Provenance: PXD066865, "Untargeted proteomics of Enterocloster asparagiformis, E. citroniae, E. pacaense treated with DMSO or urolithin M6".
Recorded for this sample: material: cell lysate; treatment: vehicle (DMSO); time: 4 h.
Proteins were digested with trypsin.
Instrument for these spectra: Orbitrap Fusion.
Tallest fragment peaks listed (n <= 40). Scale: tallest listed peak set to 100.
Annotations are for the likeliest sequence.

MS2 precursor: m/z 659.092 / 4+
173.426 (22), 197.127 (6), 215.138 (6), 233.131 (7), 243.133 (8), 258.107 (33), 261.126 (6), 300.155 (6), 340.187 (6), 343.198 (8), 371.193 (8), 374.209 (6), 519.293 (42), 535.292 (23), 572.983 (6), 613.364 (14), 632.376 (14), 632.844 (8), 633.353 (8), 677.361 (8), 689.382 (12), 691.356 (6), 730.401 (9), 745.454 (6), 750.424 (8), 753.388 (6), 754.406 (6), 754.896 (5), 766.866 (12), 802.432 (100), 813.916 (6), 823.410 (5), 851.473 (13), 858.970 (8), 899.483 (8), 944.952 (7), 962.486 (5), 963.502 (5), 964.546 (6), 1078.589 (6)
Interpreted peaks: 519.29 y4; 632.38 y5; 766.87 b13++; 944.95 b16++; 233.13 a2; 745.45 y6; 374.21 b3; 261.13 b2; 197.13 b2-CH4SO; 823.41 b14++; 963.50 y16-NH3++
Potential peptides:
1) M[+15.9949]ILSETVEQREEALNELIPFQK, 0.90
Modified residues: oxidation on M1 | Bonds covered: 7 of 21 | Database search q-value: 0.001